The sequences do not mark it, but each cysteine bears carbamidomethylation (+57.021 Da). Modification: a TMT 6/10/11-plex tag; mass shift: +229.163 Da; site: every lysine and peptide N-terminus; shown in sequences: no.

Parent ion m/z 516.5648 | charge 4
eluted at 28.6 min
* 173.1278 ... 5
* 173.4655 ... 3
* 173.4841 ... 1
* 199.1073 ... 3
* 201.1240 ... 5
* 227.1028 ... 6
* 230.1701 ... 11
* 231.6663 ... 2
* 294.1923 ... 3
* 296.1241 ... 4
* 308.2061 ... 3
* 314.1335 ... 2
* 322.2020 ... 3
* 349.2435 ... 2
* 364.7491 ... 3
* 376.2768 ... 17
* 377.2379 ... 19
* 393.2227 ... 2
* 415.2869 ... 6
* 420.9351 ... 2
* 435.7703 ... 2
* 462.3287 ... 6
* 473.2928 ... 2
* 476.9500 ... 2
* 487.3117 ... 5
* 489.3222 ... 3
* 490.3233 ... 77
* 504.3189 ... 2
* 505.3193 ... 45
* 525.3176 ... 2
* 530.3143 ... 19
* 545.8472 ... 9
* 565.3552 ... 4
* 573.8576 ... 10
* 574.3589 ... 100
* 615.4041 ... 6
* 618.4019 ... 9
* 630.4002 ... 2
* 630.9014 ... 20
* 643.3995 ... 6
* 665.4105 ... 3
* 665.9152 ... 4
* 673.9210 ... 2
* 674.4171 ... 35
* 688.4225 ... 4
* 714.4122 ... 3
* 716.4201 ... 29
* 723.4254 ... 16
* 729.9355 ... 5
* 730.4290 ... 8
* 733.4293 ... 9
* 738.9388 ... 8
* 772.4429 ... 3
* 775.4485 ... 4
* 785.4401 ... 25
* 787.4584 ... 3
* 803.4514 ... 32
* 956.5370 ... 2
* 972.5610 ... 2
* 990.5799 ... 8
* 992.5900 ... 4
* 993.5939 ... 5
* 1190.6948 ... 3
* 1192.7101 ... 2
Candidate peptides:
  FIPESIGKDIEK (confidence 0.99)
PTMs: only the fixed ones | Theoretical neutral mass: 2062.2283 Da | Precursor error: +0.9 ppm | Intensity explained: 88% | Organism: Chlamydomonas reinhardtii | Precursor neutral mass: 2062.230 Da | Residues whose order the peaks leave open: none
Fragment ions:
  574.3589 y6^2
  490.3233 b2
  505.3193 y2
  674.4171 y8^2
  803.4514 b5
  716.4201 b4
  785.4401 b5-H2O
  630.9014 y7^2
  530.3143 int(GKD)
  377.2379 b1
  376.2768 y1
  723.4254 b9^2
  230.1701 cleaved tag
  545.8472 y5^2
  733.4293 y4
  618.4019 y3
  738.9388 y9^2
  730.4290 y9-NH3^2
  415.2869 int(GK)
  462.3287 a2
  643.3995 int(IGKD)
  615.4041 int(SIGK)
  227.1028 int(PE)
  173.1278 int(SI-CO)
  487.3117 y2-H2O
  201.1240 int(SI)
  729.9355 y9-H2O^2
  296.1241 int(PES-H2O)
  665.9152 b8^2
  565.3552 y6-H2O^2
  688.4225 prec^3
  787.4584 y10^2
  665.4105 y8-H2O^2
  199.1073 int(PE-CO)
  420.9351 y7^3
  314.1335 int(PES)
  473.2928 int(KD)
  349.2435 a1
  525.3176 y10^3

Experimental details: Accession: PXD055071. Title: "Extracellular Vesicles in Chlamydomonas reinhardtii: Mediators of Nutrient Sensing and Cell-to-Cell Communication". The specimen is from Chlamydomonas reinhardtii. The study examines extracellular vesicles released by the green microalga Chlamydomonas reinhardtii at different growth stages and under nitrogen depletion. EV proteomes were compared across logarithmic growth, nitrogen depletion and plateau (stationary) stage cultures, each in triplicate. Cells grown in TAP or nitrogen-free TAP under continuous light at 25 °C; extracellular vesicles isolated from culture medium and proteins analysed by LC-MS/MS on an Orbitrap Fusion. Recorded for this sample: material: extracellular vesicles from culture medium. Digestion protease: trypsin. The instrument in this experiment was Orbitrap Fusion; ions were fragmented by HCD.